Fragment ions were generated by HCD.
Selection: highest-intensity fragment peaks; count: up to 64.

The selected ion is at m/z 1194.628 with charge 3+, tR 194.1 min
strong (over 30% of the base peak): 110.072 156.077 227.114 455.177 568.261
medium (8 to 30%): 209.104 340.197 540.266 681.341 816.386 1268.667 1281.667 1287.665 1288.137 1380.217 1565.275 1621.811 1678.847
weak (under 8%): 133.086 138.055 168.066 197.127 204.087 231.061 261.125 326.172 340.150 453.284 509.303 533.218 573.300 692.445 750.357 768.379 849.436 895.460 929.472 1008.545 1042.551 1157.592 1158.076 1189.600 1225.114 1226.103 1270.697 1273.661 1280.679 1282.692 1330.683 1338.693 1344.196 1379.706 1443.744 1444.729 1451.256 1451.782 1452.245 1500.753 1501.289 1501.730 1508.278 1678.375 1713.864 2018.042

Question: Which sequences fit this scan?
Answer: (pyro)-QIDDILSVASVRPAVLQVEC(cam)HPYLAQNELIAH (99%)

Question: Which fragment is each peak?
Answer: [(156.077, "y1"), (227.114, "y2"), (110.072, "imm. H"), (455.177, "b4"), (568.261, "b5"), (1268.667, "y11"), (540.266, "a5"), (1565.275, "b28(2+)"), (209.104, "y2-18"), (1621.811, "b29(2+)"), (681.341, "b6"), (1380.217, "b25(2+) 13C"), (340.197, "y3"), (1287.665, "b23(2+)"), (1280.679, "b12"), (849.436, "b8-18"), (750.357, "b7-18"), (1344.196, "b24(2+)"), (1157.592, "b21(2+)"), (261.125, "int(PY)"), (340.150, "b3"), (197.127, "a2"), (453.284, "y4"), (1443.744, "b26(2+)"), (1008.545, "y9"), (1678.375, "b30(2+)"), (1379.706, "b25(2+)"), (1451.256, "y26(2+)"), (1713.864, "b31(2+)"), (768.379, "b7"), (1500.753, "b27(2+)"), (573.300, "int(PYLAQ)"), (895.460, "y8"), (231.061, "int(DD)")]